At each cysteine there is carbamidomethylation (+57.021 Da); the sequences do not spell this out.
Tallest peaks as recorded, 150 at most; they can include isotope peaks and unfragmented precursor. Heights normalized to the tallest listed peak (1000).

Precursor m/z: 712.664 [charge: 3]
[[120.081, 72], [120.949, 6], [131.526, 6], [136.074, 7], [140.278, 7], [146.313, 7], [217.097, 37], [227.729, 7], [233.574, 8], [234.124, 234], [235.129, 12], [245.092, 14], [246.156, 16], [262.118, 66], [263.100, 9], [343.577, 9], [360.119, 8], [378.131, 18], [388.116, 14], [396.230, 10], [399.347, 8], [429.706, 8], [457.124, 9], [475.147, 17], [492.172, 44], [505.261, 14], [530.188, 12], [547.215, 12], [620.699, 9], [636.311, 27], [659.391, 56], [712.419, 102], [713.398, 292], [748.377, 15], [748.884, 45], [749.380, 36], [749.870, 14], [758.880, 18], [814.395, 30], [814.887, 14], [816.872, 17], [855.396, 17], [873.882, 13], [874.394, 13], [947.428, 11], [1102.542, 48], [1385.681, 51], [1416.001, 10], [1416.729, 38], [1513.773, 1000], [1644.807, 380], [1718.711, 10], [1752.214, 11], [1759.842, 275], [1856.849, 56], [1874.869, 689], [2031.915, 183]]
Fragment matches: y11 at 1102.542, y14 +ASR at 1416.729, y15 +P at 1513.773, y16 +M at 1644.807, y17 +D at 1759.842, y18 +D at 1874.869, b2 +NF at 262.118, b4 +DD at 492.172, y15-H2O 2+ at 748.377, y15-NH3 2+ at 748.884, y16-NH3 2+ at 814.395, y18-H2O at 1856.849, b2-NH3 at 245.092, b3-NH3 at 360.119, b4-NH3 at 475.147, b17-H2O at 1718.711, a2 at 234.124, FDD internal at 378.131, immonium F at 120.081, a2 isotope at 235.129, y15-NH3 2+ isotope at 749.380
Interpretation: NFDDMPASRPGSSDTSARPK
Confidence: highly likely
Close rivals: n/a
Modified residues: none
Calculated monoisotopic mass: 2134.9702 Da
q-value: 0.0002
Protein match: Eukaryotic translation initiation factor 4H isoform X1 (LOC113502863, A0A7E5WJ90)
Position in protein: 247-266
Residues the ladder does not order: N1-F2, A7-R9, P10-K20

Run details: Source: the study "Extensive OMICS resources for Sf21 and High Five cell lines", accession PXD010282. Species listed for the study: Spodoptera frugiperda and Trichoplusia ni. Sample details: strain: High Five; material: cells; extract: tryptic peptides, high pH reversed-phase prefractionated; method: MaxQuant Andromeda peak list, HCD FTMS. Protein digestion was performed with trypsin. Peaks come from MaxQuant's processed lists, in which most multiply charged fragments are given as 1+.